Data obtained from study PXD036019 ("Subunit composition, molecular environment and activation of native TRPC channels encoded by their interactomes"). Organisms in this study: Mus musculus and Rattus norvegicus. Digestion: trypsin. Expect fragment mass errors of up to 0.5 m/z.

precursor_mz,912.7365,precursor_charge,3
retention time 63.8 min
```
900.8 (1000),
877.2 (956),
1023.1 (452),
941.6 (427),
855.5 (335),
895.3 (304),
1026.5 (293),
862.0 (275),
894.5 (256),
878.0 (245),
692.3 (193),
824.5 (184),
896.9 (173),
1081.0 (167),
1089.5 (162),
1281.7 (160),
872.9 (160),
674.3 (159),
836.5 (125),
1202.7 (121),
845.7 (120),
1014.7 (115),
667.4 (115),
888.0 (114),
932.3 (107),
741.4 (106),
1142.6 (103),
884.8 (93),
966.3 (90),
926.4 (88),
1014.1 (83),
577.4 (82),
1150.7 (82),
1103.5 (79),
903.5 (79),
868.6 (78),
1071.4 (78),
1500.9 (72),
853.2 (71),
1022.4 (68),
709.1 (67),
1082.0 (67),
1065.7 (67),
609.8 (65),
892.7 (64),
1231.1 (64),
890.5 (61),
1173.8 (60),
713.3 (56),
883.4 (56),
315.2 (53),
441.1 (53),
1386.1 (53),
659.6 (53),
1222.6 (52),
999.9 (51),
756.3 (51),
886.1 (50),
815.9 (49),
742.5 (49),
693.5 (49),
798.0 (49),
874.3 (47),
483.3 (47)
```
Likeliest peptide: LATSPSQSELQQDDFYAYDEDGTR (0.90)
PTMs: none | Monoisotopic mass: 2735.1835 Da | Explained intensity: 42% | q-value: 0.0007 | Observed mass: 2735.188 Da | Residues the ladder does not order: L1-Q7, S8-L10, Q12-D13, E20-D21
Identified fragments:
| m/z | ion |
|---|---|
| 1023.1 | b18++ |
| 941.6 | b17++ |
| 855.5 | y7 |
| 1026.5 | y17++ |
| 862.0 | y14++ |
| 692.3 | y6 |
| 824.5 | b15++ |
| 896.9 | b16-H2O++ |
| 1089.5 | y9 |
| 1281.7 | b23++ |
| 674.3 | y6-H2O |
| 1202.7 | b21++ |
| 1014.7 | b10 |
| 667.4 | b7-H2O |
| 1142.6 | b11 |
| 926.4 | y8 |
| 1014.1 | b18-H2O++ |
| 577.4 | y5 |
| 1500.9 | b14 |
| 1231.1 | b22++ |
| 883.4 | b9-H2O |
| 315.2 | y3-H2O |
| 693.5 | b13++ |
| 798.0 | y13++ |